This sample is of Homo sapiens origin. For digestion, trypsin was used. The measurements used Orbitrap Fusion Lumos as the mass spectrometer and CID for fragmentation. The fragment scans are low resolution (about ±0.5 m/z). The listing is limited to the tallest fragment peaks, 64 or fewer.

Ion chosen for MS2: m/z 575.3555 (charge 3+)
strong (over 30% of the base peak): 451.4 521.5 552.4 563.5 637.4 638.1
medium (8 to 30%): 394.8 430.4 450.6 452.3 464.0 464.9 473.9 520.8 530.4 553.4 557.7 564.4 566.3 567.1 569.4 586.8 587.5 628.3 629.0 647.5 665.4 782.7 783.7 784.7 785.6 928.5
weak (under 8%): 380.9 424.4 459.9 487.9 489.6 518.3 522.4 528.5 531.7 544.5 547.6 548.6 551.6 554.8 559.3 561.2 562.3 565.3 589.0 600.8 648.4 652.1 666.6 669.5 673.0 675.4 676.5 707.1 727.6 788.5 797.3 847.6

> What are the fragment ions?
y1 451.4
y2 552.4
y3 665.4
b3 561.2
b4 675.4
b5 788.5
b5^2 394.8
b6^2 430.4
b7^2 473.9
b8^2 530.4
b9^2 586.8
b10^2 637.4
b7-H2O 928.5
b7-H2O^2 464.9
b8-H2O^2 521.5
b10-H2O^2 628.3
y3-H2O or a4 647.5
prec-H2O^3 569.4
y1 M+1 452.3
y2 M+1 553.4
y3 M+1 666.6

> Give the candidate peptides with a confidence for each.
[TMTpro]-AANNIASLLTK[TMTpro]
Assignment confidence: 99%
Alternative assignments: none close

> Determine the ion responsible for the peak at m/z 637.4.
The ion observed at m/z 637.4 is b10^2. It represents the first 10 residues (AANNIASLLT), charge 2+.

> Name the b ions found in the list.
b3, b4, b5, b6, b7, b8, b9 and b10.